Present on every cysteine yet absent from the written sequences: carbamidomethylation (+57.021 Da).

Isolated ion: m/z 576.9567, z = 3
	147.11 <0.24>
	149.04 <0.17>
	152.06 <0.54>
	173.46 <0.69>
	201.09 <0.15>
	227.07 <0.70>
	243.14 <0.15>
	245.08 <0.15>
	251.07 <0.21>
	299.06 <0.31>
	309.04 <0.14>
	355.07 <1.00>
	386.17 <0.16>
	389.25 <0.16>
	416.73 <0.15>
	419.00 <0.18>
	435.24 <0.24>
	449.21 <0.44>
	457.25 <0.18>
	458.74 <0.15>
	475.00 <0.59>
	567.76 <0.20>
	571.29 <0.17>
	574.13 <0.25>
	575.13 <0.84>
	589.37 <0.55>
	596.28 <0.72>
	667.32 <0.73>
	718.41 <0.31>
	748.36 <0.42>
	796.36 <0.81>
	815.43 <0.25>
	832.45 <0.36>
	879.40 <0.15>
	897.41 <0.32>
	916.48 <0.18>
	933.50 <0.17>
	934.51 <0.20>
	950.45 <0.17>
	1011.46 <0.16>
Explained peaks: b6 = 796.36, b5 = 667.32, b4 = 596.28, y5 = 589.37, b3 = 449.21, y7 = 832.45, b7 = 897.41, y6 = 718.41, y7-NH3 = 815.43, y1 = 147.11, y8 13C = 934.51, y8-NH3 = 916.48, y8 = 933.50, b8 = 1011.46, y3 = 389.25, b7-H2O = 879.40, y8-NH3²⁺ = 458.74, y7²⁺ = 416.73, internal-NK = 243.14, internal-AE = 201.09
Peptide: REYFAETNETVNKK
Est. probability: 99%
PTMs: none
Molecular formula: C75H117N21O26
Calculated monoisotopic mass: 1727.8479 Da
Bonds covered: 9 of 13
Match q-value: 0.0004
Neutral mass: 1727.848 Da

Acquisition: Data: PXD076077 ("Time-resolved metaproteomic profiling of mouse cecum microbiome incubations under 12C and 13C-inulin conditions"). Cecal microbial cells incubated anaerobically at 37 °C in 10-fold diluted Gifu medium with 4 g/l inulin or U-13C-inulin; proteins trypsin-digested; label-free DDA LC-MS/MS on Orbitrap Fusion. Peptides were produced with trypsin as the protease. How were the spectra acquired? On Orbitrap Fusion, using HCD.